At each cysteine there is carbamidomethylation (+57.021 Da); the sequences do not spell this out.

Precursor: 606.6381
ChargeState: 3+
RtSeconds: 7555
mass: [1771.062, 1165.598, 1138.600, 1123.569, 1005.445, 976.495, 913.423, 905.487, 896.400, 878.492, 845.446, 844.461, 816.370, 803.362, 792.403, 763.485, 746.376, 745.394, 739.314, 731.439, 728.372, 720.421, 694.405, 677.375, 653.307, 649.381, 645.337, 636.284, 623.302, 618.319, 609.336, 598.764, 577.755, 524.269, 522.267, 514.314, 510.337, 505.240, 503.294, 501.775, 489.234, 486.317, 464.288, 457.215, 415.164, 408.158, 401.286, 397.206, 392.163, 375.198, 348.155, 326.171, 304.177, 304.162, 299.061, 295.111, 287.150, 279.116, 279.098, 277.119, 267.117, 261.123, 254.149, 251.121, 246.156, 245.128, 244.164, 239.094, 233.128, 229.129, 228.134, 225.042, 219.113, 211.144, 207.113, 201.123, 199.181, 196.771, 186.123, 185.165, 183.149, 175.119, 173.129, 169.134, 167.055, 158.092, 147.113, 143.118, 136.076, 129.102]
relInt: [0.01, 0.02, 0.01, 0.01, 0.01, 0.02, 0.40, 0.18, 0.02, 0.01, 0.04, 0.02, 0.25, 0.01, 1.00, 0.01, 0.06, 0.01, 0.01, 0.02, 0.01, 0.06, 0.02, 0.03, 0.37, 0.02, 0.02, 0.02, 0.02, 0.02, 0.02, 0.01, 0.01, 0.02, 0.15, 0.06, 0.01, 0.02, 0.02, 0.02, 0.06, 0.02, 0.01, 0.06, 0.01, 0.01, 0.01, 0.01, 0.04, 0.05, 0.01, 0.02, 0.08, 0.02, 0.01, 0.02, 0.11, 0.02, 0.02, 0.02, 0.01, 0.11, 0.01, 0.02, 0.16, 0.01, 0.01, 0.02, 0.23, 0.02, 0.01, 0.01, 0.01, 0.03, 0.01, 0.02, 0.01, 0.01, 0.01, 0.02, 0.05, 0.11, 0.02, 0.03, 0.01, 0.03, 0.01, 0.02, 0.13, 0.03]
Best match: FRPLYDIPYMFEAR
Probability: 0.99
Mods: none | Chemical formula: C87H124N20O21S | Calculated mass: 1816.8971 Da | Precursor mass error: -2.5 ppm | Matched intensity: 82% | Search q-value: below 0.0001 | Source protein: Staphylococcal nuclease domain-containing protein (snd1, A0A8C4P0P1) | Location: 513-526
Ion assignments: Y immonium at 136.076, y1-NH3 at 158.092, y1 at 175.119, PL-CO internal at 183.149, PL internal at 211.144, y2-NH3 at 229.129, PY-CO internal at 233.128, y2 at 246.156, MF-CO internal at 251.121, PY internal at 261.123, YM-CO internal at 267.117, FE internal at 277.119, YD internal at 279.098, MF internal at 279.116, b2-NH3 at 287.150, YM internal at 295.111, b2 at 304.177, DIP internal at 326.171, FEA internal at 348.155, y3 at 375.198, PYM internal at 392.163, MFE internal at 408.158, y7^2 at 457.215, a4 at 486.317, PLYD internal at 489.234, b8^2 at 501.775, y4-NH3 at 505.240, b4 at 514.314, y4 at 522.267, y5-NH3 at 636.284, a5 at 649.381, y5 at 653.307, b5 at 677.375, PYMFEA internal at 739.314, b6 at 792.403, y6 at 816.370, y7-NH3 at 896.400, b7 at 905.487, y7 at 913.423, b9 at 1165.598

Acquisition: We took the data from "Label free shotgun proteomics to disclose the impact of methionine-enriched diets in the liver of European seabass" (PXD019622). Species: Dicentrarchus labrax. Sample details: material: liver; time: 85 days of feeding. Proteins were digested with trypsin. Instrument of acquisition: Q Exactive.